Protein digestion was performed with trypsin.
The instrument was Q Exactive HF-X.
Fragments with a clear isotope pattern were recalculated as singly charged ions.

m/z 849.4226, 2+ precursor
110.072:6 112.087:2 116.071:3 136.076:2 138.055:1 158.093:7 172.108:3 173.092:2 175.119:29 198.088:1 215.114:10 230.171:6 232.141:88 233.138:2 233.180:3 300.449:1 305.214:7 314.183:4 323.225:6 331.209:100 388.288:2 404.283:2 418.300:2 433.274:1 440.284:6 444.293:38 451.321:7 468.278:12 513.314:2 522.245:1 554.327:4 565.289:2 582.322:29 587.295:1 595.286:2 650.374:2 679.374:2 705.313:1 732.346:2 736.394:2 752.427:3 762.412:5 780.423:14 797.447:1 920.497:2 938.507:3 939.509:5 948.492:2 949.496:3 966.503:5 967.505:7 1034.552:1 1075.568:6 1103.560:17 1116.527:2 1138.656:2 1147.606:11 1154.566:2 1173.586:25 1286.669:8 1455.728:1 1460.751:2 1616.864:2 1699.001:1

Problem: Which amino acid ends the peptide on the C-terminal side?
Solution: R (arginine).

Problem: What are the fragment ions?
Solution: 175.119 = y1 +R, 232.141 = y2 +G, 331.209 = y3 +V, 444.293 = y4 +I, 595.286 = y5 +C[+47.9847], 732.346 = y6 +H, 1116.527 = y9 +PTW, 468.278 = b1 +[+304.2071]-Y, 582.322 = b2 +N, 679.374 = b3 +P, 780.423 = b4 +T, 966.503 = b5 +W, 1103.560 = b6 +H, 158.093 = y1-NH3, 215.114 = y2-NH3, 314.183 = y3-NH3, 565.289 = b2-NH3, 762.412 = b4-H2O, 948.492 = b5-H2O, 440.284 = a1, 554.327 = a2, 752.427 = a4, 938.507 = a5, 1075.568 = a6, 522.245 = int. PTWH, 110.072 = immonium H, 112.087 = immonium R-NH3, 136.076 = immonium Y, 305.214 = cleaved tag

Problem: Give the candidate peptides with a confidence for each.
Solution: [+304.2071]-YNPTWHC[+47.9847]IVGR - 90%